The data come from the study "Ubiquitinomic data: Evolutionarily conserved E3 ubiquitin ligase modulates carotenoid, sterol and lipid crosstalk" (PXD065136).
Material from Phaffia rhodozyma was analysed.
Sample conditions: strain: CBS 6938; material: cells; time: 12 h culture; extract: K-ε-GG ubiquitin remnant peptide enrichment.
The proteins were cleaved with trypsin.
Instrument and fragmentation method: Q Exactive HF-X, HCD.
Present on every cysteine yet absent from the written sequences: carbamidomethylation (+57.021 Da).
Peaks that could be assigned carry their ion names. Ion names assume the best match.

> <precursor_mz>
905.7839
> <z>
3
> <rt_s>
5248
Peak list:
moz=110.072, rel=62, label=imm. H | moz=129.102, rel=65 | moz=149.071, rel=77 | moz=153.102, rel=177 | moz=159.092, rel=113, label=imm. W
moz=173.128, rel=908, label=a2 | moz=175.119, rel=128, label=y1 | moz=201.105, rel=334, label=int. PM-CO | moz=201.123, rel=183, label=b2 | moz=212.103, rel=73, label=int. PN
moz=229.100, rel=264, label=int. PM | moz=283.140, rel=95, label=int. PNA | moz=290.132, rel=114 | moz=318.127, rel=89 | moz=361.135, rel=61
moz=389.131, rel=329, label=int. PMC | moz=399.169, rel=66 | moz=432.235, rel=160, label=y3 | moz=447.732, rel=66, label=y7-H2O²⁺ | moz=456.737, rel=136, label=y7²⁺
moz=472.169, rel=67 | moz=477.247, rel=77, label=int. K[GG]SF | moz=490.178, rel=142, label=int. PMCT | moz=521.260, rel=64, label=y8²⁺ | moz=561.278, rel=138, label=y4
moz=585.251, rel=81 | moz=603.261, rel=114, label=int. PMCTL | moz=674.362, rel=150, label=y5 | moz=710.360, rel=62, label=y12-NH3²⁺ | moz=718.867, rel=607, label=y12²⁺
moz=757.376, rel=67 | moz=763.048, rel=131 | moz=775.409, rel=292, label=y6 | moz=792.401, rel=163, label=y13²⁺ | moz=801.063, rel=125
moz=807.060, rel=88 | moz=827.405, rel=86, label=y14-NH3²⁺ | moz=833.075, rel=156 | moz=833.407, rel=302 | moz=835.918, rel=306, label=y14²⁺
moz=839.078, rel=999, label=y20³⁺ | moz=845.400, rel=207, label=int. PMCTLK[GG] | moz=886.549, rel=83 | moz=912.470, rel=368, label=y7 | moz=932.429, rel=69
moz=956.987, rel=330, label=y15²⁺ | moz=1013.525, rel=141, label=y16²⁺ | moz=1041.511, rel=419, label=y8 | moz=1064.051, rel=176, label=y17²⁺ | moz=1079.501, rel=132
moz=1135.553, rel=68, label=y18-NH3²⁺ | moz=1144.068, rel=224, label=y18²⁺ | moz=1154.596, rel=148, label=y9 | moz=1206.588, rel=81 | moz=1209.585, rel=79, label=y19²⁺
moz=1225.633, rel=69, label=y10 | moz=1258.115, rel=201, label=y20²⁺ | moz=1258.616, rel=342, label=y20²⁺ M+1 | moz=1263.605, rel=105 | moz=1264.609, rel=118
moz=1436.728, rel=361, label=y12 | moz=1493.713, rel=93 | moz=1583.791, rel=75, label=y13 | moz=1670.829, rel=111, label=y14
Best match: SIPMCTLK[GG]SFPNAIEHTIEWAR, probability 0.99
Mods: a diglycine remnant of ubiquitin on K8
Chemical formula: C120H187N33O35S2
Calculated monoisotopic mass: 2714.3309 Da
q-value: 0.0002
Protein match: Ubiquitin-activating enzyme E1 1 (A0A0F7SY68)
Protein positions: 620-641
Observed mass: 2714.330 Da